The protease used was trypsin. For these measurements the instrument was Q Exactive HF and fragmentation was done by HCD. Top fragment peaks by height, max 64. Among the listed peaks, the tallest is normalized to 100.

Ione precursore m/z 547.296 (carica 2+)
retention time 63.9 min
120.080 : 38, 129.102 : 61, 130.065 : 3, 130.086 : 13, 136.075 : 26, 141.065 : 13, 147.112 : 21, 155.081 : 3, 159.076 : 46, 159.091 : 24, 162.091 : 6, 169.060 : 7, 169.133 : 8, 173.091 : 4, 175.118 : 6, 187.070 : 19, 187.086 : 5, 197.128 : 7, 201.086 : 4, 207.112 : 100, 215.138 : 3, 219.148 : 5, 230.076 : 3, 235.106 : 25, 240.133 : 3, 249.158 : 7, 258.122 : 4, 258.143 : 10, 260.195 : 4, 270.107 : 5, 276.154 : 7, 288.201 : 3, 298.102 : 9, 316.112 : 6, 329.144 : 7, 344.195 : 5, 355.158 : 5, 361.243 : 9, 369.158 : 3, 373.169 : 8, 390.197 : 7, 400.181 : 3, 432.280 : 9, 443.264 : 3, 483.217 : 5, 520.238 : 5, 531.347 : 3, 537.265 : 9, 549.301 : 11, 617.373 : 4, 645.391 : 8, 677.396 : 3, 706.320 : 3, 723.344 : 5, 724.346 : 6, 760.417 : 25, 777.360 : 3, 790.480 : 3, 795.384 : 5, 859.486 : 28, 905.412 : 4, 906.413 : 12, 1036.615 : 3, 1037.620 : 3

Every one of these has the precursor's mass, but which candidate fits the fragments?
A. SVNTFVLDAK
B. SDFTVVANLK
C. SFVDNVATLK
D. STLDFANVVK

C, sequence SFVDNVATLK.

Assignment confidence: 99%
Assignments: 147.112 [y1], 260.195 [y2], 361.243 [y3], 432.280 [y4], 531.347 [y5], 645.391 [y6], 760.417 [y7], 859.486 [y8], 235.106 [b2], 129.102 [y1-H2O], 130.086 [y1-NH3], 207.112 [a2], 329.144 [internal VDN], 400.181 [internal DNVA], 120.080 [immonium F]